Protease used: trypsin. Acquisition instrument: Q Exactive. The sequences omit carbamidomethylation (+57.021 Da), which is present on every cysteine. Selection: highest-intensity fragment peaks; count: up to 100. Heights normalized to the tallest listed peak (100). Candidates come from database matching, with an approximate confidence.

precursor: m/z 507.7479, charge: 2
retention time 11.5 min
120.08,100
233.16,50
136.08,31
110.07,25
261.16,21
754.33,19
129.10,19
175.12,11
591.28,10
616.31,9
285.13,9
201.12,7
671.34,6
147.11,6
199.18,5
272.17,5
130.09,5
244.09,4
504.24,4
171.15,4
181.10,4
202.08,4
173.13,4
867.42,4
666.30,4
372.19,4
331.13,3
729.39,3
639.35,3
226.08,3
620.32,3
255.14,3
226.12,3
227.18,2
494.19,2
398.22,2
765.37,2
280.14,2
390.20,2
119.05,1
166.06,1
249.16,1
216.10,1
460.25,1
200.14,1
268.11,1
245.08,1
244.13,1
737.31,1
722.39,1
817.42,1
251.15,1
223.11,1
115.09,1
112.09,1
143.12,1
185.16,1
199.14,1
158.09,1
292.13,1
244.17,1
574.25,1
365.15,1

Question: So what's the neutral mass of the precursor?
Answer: Applying (m/z − 1.00728) × 2 yields 1013.481 Da.

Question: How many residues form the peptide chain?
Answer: It contains 8 residues.

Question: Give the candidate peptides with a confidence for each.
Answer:
  FLYSNENK, 99%

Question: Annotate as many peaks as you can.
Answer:
ion	m/z
y1	147.11
y3	390.20
y4	504.24
y5	591.28
y7	867.42
b2	261.16
b6	754.33
y1-H2O	129.10
y1-NH3	130.09
y2-NH3	244.13
y3-H2O	372.19
y5-NH3	574.25
b6-NH3	737.31
a2	233.16
int. SN	202.08
int. NE-CO	216.10
int. NE-H2O	226.08
int. NE	244.09
int. SNE	331.13
int. YSN	365.15
int. YSNE	494.19
F immonium	120.08
Y immonium	136.08

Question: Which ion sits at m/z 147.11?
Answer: What appears at m/z 147.11 is y1, namely the last residue (K), charge 1+.

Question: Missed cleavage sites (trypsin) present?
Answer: It has none.

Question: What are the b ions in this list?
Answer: b2 and b6.